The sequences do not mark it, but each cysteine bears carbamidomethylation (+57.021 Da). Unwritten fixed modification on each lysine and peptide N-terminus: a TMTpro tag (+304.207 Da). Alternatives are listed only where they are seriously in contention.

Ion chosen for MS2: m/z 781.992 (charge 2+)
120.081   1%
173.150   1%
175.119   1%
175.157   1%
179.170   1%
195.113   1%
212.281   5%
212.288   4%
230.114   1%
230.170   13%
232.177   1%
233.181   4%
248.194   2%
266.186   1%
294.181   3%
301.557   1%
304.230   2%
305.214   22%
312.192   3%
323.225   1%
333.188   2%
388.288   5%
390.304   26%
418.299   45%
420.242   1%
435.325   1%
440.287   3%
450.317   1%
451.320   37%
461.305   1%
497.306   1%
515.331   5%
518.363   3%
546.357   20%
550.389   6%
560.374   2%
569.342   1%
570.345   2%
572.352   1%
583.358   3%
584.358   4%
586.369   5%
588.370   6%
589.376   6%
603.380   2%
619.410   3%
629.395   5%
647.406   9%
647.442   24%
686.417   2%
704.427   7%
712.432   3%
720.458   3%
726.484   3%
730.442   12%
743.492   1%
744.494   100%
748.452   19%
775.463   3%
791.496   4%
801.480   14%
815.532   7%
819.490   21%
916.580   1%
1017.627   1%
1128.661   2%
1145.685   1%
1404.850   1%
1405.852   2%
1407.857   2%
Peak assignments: {"451.32": "y1", "550.39": "y2", "647.44": "y3", "744.49": "y4", "815.53": "y5", "916.58": "y6", "1017.63": "y7", "1145.69": "y8", "418.30": "b1", "546.36": "b2", "647.41": "b3", "748.45": "b4", "819.49": "b5", "726.48": "y4-H2O", "1128.66": "y8-NH3", "629.40": "b3-H2O", "730.44": "b4-H2O", "801.48": "b5-H2O", "390.30": "a1", "518.36": "a2", "619.41": "a3", "720.46": "a4", "791.50": "a5", "195.11": "internal PP", "230.11": "internal QT", "294.18": "internal PPV", "305.21": "tag ion"}
Leading candidate: IQTTAPPVK [confident, 99%]
Mods: only the fixed ones
Elemental formula: C59[13C]14H125N13[15N]4O19
Calculated mass: 1561.9689 Da
Source protein: NADPH--cytochrome P450 reductase (Por, P00388)
Position in protein: 57-65
Organism: Rattus norvegicus
Observed mass: 1561.969 Da

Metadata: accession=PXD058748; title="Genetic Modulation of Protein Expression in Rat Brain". In terms of species, the sample is from Rattus norvegicus. Recorded for this sample: material: whole brain. Proteolysis was carried out with trypsin. Peptides were fragmented with HCD and the spectra were recorded on Orbitrap Fusion.